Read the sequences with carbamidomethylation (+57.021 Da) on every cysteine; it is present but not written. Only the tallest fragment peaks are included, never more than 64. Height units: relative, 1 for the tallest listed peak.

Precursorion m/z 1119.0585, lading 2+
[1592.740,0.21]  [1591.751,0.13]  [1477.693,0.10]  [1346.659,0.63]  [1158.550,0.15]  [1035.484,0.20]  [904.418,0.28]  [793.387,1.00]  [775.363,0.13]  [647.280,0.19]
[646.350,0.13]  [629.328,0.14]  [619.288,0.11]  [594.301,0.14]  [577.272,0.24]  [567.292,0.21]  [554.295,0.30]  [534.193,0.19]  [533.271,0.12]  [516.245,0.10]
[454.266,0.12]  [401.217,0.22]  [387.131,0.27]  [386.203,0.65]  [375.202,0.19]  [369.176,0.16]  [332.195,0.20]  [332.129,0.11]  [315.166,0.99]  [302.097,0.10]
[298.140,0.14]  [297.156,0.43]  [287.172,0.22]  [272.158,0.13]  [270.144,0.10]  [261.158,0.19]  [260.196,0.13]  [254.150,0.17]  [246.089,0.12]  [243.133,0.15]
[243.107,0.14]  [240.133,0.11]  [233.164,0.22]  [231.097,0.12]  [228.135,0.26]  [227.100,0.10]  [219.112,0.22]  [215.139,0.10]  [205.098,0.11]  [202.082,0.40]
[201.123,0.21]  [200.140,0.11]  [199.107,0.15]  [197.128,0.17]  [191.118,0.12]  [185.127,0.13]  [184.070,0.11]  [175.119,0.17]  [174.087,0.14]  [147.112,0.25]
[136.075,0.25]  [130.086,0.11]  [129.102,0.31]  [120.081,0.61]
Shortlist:
  NSLAFLNMPTLNQPECFLK (confidence 99%)
Modified residues: only the fixed ones | Molecular formula: C100H157N25O29S2 | Measured neutral mass: 2236.102 Da | Order taken from the database: N1-S2, P9-L11, N12-Q13, P14-E15, C16-F17
What each peak is: F immonium (120.081) | y1-H2O (129.102) | y1-NH3 (130.086) | y1 (147.112) | a2 (174.087) | b2-H2O (184.070) | int(LA) (185.127) | int(AF-CO) (191.118) | int(TL-H2O) (197.128) | int(PT) (199.107) | int(LN-CO) (200.140) | int(SL) (201.123) | b2 (202.082) | int(TL) (215.139) | int(AF) (219.112) | int(PE) (227.100) | int(LN) (228.135) | int(FL-CO) (233.164) | int(NQ) (243.107) | int(NM) (246.089) | int(SLA-H2O) (254.150) | y2 (260.196) | int(FL) (261.158) | int(SLA) (272.158) | a3 (287.172) | b3-H2O (297.156) | b3-NH3 (298.140) | b3 (315.166) | int(LAF) (332.195) | b4-NH3 (369.176) | int(FLN) (375.202) | b4 (386.203) | int(PEC) (387.131) | b5-NH3 (516.245) | b5 (533.271) | y4 (567.292) | b6-NH3 (629.328) | b6 (646.350) | int(PECFL) (647.280) | y6 (793.387) | y7-NH3 (904.418) | y8 (1035.484) | y11 (1346.659) | y12 (1477.693) | y13 (1591.751)

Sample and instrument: Organisms in this study: Candida albicans and Proteus mirabilis HI4320. The sample: strain: HI4320; medium: KBM cell culture medium; treatment: none (unconditioned medium); time: 5 h. The sample was digested using trypsin. Tandem mass spectra were obtained on Q Exactive HF.